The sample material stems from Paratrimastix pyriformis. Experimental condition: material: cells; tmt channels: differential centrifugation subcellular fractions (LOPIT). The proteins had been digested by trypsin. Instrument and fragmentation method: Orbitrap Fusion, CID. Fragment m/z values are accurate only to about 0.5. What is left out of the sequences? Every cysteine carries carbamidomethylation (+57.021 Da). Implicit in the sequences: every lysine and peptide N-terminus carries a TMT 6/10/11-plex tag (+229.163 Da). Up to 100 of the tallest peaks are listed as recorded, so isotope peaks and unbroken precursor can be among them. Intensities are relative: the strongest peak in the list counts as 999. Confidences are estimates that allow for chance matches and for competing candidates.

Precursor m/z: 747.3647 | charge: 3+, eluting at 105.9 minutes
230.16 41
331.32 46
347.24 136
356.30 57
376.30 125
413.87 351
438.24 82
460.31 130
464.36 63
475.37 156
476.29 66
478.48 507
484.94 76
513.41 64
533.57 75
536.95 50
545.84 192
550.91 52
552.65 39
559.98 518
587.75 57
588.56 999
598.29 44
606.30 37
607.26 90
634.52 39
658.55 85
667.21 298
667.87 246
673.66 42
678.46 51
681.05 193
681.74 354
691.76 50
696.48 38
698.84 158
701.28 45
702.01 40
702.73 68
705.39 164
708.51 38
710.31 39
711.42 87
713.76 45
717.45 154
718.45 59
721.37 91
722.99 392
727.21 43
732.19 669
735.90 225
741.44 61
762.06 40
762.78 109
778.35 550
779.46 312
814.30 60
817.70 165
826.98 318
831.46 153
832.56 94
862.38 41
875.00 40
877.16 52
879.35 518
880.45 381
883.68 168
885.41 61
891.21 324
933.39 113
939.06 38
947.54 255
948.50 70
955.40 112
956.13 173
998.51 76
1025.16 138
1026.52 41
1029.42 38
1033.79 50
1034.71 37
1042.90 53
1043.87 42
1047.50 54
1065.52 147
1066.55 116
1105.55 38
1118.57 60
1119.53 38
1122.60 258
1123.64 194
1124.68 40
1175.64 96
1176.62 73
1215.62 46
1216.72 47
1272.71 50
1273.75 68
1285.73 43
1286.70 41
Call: AHCLDEYGWTGNFITAR, firm, 99%
Mods: only the fixed ones
Molecular formula: C97[13C]4H147N26[15N]O29S
Intensity explained: 57%
Assigned peaks: 347.24 is y3, 413.87 is b5^2, 438.24 is b2, 460.31 is y4, 478.48 is b6^2, 559.98 is b7^2, 588.56 is b8^2, 598.29 is b3, 607.26 is y5, 681.74 is b9^2, 698.84 is y12-H2O^2, 711.42 is b4, 721.37 is y6, 722.99 is b10-H2O^2, 732.19 is b10^2, 778.35 is y7, 779.46 is y7 isotope, 817.70 is b12^2, 879.35 is y8, 891.21 is b13^2, 947.54 is b14^2, 955.40 is b6, 1065.52 is y9, 1066.55 is y9 isotope, 1118.57 is b7, 1119.53 is b7 isotope, 1122.60 is y10, 1123.64 is y10 isotope, 1175.64 is b8, 1176.62 is b8 isotope, 1285.73 is y11, 1286.70 is y11 isotope